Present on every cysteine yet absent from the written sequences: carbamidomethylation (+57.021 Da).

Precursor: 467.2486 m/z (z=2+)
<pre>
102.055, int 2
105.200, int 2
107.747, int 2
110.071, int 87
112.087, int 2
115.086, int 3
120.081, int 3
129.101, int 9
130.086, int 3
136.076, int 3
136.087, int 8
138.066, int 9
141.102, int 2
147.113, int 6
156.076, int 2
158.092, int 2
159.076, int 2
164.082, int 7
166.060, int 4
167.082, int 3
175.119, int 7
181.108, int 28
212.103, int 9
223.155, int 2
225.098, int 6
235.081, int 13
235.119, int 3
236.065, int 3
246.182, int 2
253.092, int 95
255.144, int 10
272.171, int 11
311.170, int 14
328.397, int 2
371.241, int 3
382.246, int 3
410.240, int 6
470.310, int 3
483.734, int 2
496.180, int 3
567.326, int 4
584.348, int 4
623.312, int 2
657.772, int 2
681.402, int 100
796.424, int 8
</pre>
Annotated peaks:
mz,ion
110.071,imm. H
112.087,imm. R-NH3
158.092,y1-NH3
175.119,y1
212.103,internal PN
225.098,a2
235.081,b2-H2O
253.092,b2
255.144,y2-NH3
272.171,y2
311.170,internal PNV
371.241,y3
410.240,internal PNVV
470.310,y4
567.326,y5-NH3
584.348,y5
681.402,y6
796.424,y7
Candidates:
  HDPNVVPR [firm, 99%]
Modifications: none

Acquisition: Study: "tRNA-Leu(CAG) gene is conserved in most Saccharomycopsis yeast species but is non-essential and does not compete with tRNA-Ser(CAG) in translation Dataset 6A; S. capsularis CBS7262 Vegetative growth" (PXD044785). This sample is of Saccharomycopsis capsularis origin. The enzyme used for digestion was trypsin. Mass spectrometer Q Exactive, fragmentation HCD.